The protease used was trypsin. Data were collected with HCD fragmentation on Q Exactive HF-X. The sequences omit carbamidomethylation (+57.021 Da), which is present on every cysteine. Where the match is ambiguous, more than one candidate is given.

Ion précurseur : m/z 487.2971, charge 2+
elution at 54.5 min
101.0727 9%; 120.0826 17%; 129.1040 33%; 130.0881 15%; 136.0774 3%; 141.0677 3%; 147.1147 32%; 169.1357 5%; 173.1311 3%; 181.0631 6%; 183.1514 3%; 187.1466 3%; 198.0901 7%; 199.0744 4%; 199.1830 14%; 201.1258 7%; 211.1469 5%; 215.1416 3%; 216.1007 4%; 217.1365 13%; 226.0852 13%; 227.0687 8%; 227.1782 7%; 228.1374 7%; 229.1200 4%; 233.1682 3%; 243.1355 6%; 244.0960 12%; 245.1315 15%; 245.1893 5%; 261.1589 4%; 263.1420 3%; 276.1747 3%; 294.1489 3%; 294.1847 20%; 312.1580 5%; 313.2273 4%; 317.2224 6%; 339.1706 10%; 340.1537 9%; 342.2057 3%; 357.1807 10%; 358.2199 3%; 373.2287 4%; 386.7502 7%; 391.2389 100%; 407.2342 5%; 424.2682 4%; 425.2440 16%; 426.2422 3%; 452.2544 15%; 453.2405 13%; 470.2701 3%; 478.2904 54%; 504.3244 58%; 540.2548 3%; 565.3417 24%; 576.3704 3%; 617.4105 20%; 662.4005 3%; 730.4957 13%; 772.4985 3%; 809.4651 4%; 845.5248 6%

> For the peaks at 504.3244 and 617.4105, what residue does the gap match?
The spacing of 113.0861 matches leucine or isoleucine (L/I), whose residue mass is 113.0841.

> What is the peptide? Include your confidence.
- QDLILPFK, very high

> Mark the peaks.
y3+ at 391.24, y4+ at 504.32, p-H2O++ at 478.29, y1-H2O+ at 129.10, y1+ at 147.11, b5-H2O+ at 565.34, y2+ at 294.18, y5+ at 617.41, imm(F) at 120.08, internal PF at 245.13, b4-H2O+ at 452.25, y1-NH3+ at 130.09, internal LI-CO at 199.18, internal PF-CO at 217.14, y6+ at 730.50, b2-H2O+ at 226.09, b4-NH3+ at 453.24, b2+ at 244.10, b3-H2O+ at 339.17, b3+ at 357.18, b3-NH3+ at 340.15, a1+ at 101.07, b2-NH3+ at 227.07, internal LI at 227.18, internal DL-CO at 201.13, y7+ at 845.52, internal LP at 211.15, a2+ at 216.10, b7-H2O+ at 809.47, y3-H2O+ at 373.23, internal DL at 229.12, internal LP-CO at 183.15, b4+ at 470.27, b6-H2O+ at 662.40, internal LPF at 358.22, internal DLI at 342.21, y2-H2O+ at 276.17

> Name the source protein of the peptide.
DNA-directed RNA polymerase subunit beta' (rpoC, A0AAW9JXY1, Carnobacterium maltaromaticum), residues 616 to 623.

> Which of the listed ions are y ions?
y1, y2, y3, y4, y5, y6 and y7.

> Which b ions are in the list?
b2, b3 and b4.